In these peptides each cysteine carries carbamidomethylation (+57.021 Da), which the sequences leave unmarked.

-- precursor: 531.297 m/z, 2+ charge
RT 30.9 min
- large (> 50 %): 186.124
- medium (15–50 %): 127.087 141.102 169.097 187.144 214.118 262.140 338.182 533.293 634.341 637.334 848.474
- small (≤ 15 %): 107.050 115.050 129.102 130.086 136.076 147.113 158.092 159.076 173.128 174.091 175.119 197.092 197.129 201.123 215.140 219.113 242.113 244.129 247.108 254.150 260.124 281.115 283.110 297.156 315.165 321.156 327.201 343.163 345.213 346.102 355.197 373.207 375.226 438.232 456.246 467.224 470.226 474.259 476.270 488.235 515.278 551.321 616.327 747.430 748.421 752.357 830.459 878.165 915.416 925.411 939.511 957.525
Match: NVTITGTIDK 99%
Formula: C45H80N12O17
Calculated mass: 1060.5764 Da
Bonds covered: 8 of 9
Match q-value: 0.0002
From protein: Lipoprotein (TPE_1566, S6A443)
Location: 97-106
Order taken from the database: N1-V2
Peak assignments: 147.113 -> y1+; 262.140 -> y2+; 375.226 -> y3+; 476.270 -> y4+; 533.293 -> y5+; 634.341 -> y6+; 747.430 -> y7+; 848.474 -> y8+; 214.118 -> b2+; 315.165 -> b3+; 129.102 -> y1-H2O+; 130.086 -> y1-NH3+; 244.129 -> y2-H2O+; 515.278 -> y5-H2O+; 616.327 -> y6-H2O+; 830.459 -> y8-H2O+; 197.092 -> b2-NH3+; 297.156 -> b3-H2O+; 186.124 -> a2+; 159.076 -> TG internal; 173.128 -> VT-CO internal; 187.144 -> TI-CO internal; 197.129 -> TI-H2O internal; 201.123 -> VT internal; 215.140 -> TI internal; 242.113 -> TGT-H2O internal; 260.124 -> TGT internal; 373.207 -> TITG internal
Probable co-eluting peptide: M(ox)YDGIEYR/2 at m/z 531.73, with 175.119 -> y1+; 338.182 -> y2+; 467.224 -> y3+; 637.334 -> y5+; 752.357 -> y6+; 915.416 -> y7+

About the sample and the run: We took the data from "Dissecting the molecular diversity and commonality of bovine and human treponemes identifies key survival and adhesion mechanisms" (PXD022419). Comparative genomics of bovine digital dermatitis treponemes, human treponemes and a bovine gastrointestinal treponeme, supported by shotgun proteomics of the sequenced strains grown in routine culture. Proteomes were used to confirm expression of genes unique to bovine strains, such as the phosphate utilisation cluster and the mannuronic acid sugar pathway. Conditions of this sample: organism: Treponema pedis; material: cell pellet. Protein cleavage by trypsin. Instrument for these spectra: Q Exactive.